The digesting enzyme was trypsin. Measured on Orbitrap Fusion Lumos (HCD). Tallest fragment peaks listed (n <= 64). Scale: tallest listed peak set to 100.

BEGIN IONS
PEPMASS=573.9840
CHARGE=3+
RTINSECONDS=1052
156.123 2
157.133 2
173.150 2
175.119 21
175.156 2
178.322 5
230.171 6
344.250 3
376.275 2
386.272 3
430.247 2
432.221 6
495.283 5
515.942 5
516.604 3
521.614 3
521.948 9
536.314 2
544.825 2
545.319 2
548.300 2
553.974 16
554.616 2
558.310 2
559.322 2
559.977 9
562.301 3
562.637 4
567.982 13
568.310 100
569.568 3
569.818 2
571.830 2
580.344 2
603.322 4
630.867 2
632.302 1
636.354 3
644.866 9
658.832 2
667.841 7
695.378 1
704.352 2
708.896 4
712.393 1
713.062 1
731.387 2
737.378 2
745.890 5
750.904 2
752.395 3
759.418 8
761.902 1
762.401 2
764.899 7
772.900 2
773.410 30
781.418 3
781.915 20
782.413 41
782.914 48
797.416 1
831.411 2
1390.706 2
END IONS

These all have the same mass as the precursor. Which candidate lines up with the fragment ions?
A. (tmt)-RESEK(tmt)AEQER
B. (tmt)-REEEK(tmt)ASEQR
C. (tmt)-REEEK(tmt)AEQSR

Best fit: A
Totals of matched b and y ions: 13 for A, 7 for B and 5 for C.

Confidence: 99%
Peak labels: 175.119 is y1, 432.221 is y3, 632.302 is y5, 495.283 is y6++, 603.322 is y8++, 667.841 is y9++, 386.272 is b1, 731.387 is b4, 544.825 is b5++, 580.344 is b6++, 644.866 is b7++, 708.896 is b8++, 773.410 is b9++, 658.832 is y9-H2O++, 536.314 is b5-NH3++, 571.830 is b6-NH3++, 636.354 is b7-NH3++, 764.899 is b9-NH3++, 567.982 is prec-H2O+++, 568.310 is prec-NH3+++, 230.171 is tag ion